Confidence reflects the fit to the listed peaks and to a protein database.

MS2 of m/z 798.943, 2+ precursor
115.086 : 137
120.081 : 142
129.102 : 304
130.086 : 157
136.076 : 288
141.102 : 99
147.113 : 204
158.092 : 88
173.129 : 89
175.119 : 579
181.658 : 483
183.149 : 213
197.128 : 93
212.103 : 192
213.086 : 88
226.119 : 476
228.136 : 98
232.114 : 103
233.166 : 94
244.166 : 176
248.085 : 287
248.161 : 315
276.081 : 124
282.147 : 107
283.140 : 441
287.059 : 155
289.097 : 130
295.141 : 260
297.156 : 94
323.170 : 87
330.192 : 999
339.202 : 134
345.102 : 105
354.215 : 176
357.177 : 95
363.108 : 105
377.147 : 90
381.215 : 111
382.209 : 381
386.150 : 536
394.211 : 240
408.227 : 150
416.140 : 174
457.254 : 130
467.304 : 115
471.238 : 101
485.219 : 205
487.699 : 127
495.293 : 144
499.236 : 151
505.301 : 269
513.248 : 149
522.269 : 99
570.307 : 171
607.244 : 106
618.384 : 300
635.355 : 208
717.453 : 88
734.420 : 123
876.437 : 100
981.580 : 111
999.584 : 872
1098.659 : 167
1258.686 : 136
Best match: LPQC[+57.0215]VPNAVLGTVTK (prob. 0.99)
Modified residues: carbamidomethylation on C4; Intensity explained: 39%; Backbone bonds with an ion: 8 of 14; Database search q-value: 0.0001; From protein: Phospholipase C B (plcB, P9WIB3); Protein's organism: Mycobacterium tuberculosis
Annotation: 129.102 y1-H2O, 130.086 y1-NH3, 147.113 y1, 183.149 a2, 248.161 y2, 283.140 int PNA, 339.202 b3, 382.209 int VPNA, 386.150 int PQC[+57.0215], 471.238 a4, 485.219 int PQC[+57.0215]V, 495.293 int PNAVL, 499.236 b4, 505.301 y5, 618.384 y6, 717.453 y7, 981.580 y10-H2O, 999.584 y10, 1098.659 y11, 1258.686 y12

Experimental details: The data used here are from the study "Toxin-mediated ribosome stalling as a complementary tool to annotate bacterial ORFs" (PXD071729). Origin (species): Mycobacterium tuberculosis H37Rv. The proteins underwent trypsin digestion. Data were collected on Orbitrap Eclipse.